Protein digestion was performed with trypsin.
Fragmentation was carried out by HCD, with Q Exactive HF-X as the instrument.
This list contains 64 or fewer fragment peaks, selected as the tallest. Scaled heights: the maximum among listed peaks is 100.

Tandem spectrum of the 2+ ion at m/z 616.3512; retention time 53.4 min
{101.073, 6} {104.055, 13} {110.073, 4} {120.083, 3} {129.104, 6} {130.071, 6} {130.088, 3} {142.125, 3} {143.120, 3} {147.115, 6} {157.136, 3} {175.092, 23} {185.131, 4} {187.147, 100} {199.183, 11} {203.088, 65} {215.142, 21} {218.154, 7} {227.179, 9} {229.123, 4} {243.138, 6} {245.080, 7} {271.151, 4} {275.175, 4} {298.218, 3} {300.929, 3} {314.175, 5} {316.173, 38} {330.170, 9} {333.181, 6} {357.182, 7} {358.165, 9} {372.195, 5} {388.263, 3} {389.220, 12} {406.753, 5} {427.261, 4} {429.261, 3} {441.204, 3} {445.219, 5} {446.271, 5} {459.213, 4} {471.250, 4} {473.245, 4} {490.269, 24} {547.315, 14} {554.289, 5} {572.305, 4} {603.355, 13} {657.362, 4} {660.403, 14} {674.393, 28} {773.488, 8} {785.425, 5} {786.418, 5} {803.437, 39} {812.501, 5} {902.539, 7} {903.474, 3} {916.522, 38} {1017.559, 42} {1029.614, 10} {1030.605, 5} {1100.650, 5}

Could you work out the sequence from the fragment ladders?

With m/z 616.3512 and charge 2+, the precursor has a neutral mass of 1230.688 Da.

y series, read from the C-terminus, starting from water plus a proton (19.018):
y1 147.115: +128.097 = K
y2 275.175: +128.060 = Q
y3 389.220: +114.045 = N
y4 490.269: +101.049 = T
y5 603.355: +113.086 = L/I
y6 674.393: +71.038 = A
y7 803.437: +129.044 = E
y8 916.522: +113.085 = L/I
y9 1029.614: +113.092 = L/I
y10 1100.650: +71.036 = A
How far from the last y ion to MH+? 131.05 = M

Series: b; read from: N-terminus; start: a proton (1.007):
b2 203.088: +202.081 = maybe A + M, or T + T; order not shown
b3 316.173: +113.085 = L/I
b4 429.261: +113.088 = L/I

Match: MAILEAITNQK, calculated mass 1230.664 Da. Telling L from I takes more than these masses.

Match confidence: 0.99
Fragment annotation:
m/z 101.073: Imm-Q
m/z 104.055: Imm-M
m/z 129.104: y1-H2O
m/z 130.088: y1-NH3
m/z 147.115: y1
m/z 157.136: internal-AI-CO
m/z 175.092: a2
m/z 185.131: internal-AI
m/z 199.183: internal-IL-CO
m/z 203.088: b2
m/z 227.179: internal-IL
m/z 243.138: internal-LE
m/z 275.175: y2
m/z 298.218: internal-AIL
m/z 314.175: internal-LEA
m/z 316.173: b3
m/z 372.195: y3-NH3
m/z 389.220: y3
m/z 427.261: internal-AILE
m/z 429.261: b4
m/z 473.245: y4-NH3
m/z 490.269: y4
m/z 603.355: y5
m/z 657.362: y6-NH3
m/z 674.393: y6
m/z 785.425: y7-H2O
m/z 786.418: y7-NH3
m/z 803.437: y7
m/z 916.522: y8
m/z 1029.614: y9
m/z 1100.650: y10
Probable second peptide in the scan: TIDELITLDAK (2+, m/z 616.35): b2 215.142, y2 218.154, b3 330.170, y3 333.181, b4 459.213, y5 547.315, b5 572.305, y6 660.403, y7 773.488, y9 1017.559